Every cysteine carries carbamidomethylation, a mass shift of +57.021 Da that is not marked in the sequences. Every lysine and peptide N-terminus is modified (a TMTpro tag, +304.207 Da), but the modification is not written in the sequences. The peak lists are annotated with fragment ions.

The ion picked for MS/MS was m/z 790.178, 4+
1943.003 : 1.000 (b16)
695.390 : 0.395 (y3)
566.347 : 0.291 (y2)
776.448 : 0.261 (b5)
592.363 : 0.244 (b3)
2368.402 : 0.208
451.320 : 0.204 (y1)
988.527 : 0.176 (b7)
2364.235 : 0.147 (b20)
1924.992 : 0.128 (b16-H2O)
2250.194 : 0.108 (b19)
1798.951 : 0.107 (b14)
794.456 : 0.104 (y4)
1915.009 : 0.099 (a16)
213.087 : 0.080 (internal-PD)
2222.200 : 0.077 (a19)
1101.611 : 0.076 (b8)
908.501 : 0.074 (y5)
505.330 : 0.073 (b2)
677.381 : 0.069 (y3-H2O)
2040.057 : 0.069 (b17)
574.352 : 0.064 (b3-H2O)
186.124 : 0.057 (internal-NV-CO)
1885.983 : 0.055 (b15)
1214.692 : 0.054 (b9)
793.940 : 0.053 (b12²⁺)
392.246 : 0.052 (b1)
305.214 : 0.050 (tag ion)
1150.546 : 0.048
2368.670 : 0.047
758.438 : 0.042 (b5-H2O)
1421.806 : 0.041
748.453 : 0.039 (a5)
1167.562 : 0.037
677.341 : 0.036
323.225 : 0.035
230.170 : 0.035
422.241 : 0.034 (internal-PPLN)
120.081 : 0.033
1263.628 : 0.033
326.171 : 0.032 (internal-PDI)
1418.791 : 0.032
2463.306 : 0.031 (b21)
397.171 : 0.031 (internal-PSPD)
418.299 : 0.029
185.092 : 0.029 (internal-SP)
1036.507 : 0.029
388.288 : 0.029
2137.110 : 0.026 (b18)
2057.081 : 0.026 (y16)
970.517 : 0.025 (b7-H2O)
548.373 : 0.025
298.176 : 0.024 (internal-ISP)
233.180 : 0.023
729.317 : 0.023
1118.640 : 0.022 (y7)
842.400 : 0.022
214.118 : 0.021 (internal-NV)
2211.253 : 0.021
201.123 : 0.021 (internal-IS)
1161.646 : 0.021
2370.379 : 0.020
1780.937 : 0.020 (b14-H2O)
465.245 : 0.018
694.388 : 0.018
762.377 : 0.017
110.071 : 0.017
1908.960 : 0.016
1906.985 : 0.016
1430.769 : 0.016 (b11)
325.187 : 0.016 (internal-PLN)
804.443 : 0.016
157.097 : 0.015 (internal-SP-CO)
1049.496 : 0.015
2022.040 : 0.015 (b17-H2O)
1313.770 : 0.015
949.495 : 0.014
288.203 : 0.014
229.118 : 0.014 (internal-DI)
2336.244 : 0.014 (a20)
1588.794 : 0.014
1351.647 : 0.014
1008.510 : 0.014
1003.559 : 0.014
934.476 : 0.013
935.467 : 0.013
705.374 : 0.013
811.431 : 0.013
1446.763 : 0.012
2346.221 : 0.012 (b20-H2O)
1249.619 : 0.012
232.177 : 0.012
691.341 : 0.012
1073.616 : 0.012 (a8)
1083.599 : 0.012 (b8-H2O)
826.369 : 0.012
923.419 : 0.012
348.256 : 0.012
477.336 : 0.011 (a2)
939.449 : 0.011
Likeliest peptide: SISPSPDILTDRPDSGPPLNVEDK
Conf.: very high
Next best: none found
Modified residues: only the fixed ones; Intensity explained: 80%; Observed mass: 3156.683 Da; Order not fixed by the main ion series: P4-S5, P6-D7, T10-D11, P13-D14

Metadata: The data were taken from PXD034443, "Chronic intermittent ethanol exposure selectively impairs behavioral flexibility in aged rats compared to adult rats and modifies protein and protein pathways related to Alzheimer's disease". Origin (species): Rattus norvegicus. Recorded for this sample: material: hippocampus; time: aged (70 weeks old at start); tmt mix: ethanol gavage and water gavage rats; fraction: 20. Enzyme: trypsin. Analysis was carried out on Q Exactive HF.